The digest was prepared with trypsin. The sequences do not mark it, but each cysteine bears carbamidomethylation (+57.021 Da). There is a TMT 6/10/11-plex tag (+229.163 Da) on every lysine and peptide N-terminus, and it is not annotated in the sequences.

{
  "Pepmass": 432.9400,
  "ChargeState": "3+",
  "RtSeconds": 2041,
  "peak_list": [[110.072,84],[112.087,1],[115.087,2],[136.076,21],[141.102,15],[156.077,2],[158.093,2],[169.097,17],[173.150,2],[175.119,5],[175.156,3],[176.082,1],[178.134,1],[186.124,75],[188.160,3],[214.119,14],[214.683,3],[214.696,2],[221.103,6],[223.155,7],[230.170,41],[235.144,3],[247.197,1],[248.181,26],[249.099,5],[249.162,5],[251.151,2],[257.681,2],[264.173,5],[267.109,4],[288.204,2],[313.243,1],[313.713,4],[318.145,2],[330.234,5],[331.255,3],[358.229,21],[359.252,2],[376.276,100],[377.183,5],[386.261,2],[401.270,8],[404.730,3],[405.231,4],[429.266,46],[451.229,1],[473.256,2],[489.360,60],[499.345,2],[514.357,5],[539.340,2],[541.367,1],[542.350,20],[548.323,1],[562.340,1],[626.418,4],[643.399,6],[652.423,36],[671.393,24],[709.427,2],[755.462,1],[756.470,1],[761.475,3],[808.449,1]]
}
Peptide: QAIEHIK - 99%
Modifications: only the fixed ones | Molecular formula: C53[13C]8H103N13[15N]2O15 | Share of listed intensity explained: 61% | Cleavages seen: 6 of 6 | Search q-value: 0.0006 | Measured neutral mass: 1295.798 Da
Ion assignments: 110.072 -> imm(H) | 223.155 -> internal HI-CO | 230.170 -> cleaved tag | 249.099 -> internal EH-H2O | 251.151 -> internal HI | 267.109 -> internal EH | 313.713 -> y3^2 | 330.234 -> a1 | 358.229 -> b1 | 359.252 -> y1-NH3 | 376.276 -> y1 | 401.270 -> a2 | 404.730 -> b5^2 | 429.266 -> b2 | 451.229 -> internal AIEH | 489.360 -> y2 | 514.357 -> a3 | 542.350 -> b3 | 626.418 -> y3 | 643.399 -> a4 | 671.393 -> b4 | 755.462 -> y4 | 808.449 -> b5